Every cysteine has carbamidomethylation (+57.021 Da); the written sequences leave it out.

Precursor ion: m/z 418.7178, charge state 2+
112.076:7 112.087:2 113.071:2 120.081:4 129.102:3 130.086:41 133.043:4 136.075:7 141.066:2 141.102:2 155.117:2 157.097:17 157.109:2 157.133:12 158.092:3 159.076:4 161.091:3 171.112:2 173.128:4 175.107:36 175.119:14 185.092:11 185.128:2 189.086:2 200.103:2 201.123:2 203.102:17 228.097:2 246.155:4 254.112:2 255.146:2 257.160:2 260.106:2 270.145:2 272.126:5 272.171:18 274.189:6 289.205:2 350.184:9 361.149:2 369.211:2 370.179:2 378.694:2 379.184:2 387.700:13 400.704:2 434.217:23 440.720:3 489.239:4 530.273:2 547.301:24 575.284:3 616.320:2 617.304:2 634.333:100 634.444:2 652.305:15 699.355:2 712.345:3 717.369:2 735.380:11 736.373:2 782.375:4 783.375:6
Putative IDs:
1. TTSLCVR, probability 99%
Molecular formula: C33H61N11O12S; Precursor error: -1.4 ppm; Explained intensity: 56%; Order taken from the database: none
Peaks accounted for:
| m/z | ion |
|---|---|
| 175.12 | y1 |
| 274.19 | y2 |
| 434.22 | y3 |
| 547.30 | y4 |
| 634.33 | y5 |
| 735.38 | y6 |
| 203.10 | b2 |
| 157.11 | y1-H2O |
| 158.09 | y1-NH3 |
| 257.16 | y2-NH3 |
| 530.27 | y4-NH3 |
| 616.32 | y5-H2O |
| 617.30 | y5-NH3 |
| 717.37 | y6-H2O |
| 185.09 | b2-H2O |
| 272.13 | b3-H2O |
| 175.11 | a2 |
| 161.09 | internal TS-CO |
| 173.13 | internal SL-CO |
| 189.09 | internal TS |
| 201.12 | internal SL |
| 260.11 | internal CV |
| 112.09 | immonium R-NH3 |
| 133.04 | immonium C(cam) |

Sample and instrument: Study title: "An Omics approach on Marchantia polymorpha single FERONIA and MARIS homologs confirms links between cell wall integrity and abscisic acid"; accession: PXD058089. This sample is of Marchantia polymorpha origin. Experimental condition: run type: fraction series; material: thallus with rhizoids; pooled conditions: Tak-1, Tak-2, Mpfer-1, Mpmri-1; extract: strong cation exchange fractionation; fraction: SCX fraction 7. Proteins were cut into peptides with trypsin. MS instrument: Q Exactive Plus | fragmentation: HCD.